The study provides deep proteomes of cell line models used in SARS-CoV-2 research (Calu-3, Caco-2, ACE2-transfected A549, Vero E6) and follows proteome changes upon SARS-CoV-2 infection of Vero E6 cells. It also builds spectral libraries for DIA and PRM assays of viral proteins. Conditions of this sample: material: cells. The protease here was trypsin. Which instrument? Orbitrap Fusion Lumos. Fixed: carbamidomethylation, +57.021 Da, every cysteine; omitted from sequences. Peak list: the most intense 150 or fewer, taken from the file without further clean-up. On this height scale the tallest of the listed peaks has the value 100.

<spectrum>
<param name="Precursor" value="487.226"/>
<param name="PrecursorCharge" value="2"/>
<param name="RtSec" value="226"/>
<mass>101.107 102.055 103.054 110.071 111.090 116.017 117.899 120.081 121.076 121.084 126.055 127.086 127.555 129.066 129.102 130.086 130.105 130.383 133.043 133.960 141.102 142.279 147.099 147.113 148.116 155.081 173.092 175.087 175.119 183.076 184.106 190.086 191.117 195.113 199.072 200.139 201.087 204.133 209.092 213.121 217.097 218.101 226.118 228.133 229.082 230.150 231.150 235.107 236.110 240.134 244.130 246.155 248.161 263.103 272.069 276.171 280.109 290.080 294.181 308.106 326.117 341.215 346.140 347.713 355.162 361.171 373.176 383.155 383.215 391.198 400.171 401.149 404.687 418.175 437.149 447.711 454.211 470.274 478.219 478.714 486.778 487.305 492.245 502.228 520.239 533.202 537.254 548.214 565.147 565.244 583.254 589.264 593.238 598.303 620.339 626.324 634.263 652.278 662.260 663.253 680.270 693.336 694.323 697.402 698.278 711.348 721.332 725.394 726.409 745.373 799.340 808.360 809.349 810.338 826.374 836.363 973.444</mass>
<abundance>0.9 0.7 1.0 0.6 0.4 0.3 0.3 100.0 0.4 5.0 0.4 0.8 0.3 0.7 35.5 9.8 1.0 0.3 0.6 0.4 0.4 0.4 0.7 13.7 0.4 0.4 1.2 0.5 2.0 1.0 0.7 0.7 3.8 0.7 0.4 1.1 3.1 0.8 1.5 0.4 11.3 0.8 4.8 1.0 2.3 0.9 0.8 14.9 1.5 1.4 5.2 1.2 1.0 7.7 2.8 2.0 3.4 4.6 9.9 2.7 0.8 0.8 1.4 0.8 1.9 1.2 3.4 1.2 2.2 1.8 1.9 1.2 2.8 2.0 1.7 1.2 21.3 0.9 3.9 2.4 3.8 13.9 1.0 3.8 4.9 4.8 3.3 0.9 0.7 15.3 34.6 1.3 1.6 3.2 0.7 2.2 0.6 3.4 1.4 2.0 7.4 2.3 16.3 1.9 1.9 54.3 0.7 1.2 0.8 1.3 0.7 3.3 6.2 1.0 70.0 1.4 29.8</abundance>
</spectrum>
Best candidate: FDKECFK
Certainty: almost certain
Other contenders: nothing close
Molecular formula: C44H64N10O13S | Theoretical neutral mass: 972.4375 Da | Share of listed intensity explained: 82% | Cleavages seen: 6 of 6 | Residues the ladder does not order: none
Ion assignments:
120.08,imm(F)
826.37,y6
711.35,y5
129.10,y1-H2O
583.25,y4
973.44,p
454.21,y3
694.32,y5-NH3
565.24,y4-H2O
235.11,a2
147.11,y1
294.18,y2
130.09,y1-NH3
263.10,b2
680.27,b5
809.35,y6-NH3
244.13,int. DK
121.08,imm(F) isotope
520.24,b4
533.20,int. DKEC
290.08,int. EC
478.22,p-H2O 2+
502.23,b4-H2O
652.28,a5
280.11,int. CF-CO
808.36,y6-H2O
404.69,y6-H2O 2+
272.07,int. EC-H2O
308.11,int. CF
478.71,p-NH3 2+
693.34,y5-H2O
276.17,y2-H2O
418.18,int. KEC
391.20,b3
437.15,int. ECF
236.11,a2 isotope
662.26,b5-H2O
492.25,a4
130.11,y1-H2O isotope
101.11,imm(K)
102.06,imm(E)
133.04,imm(C(cam))
148.12,y1 isotope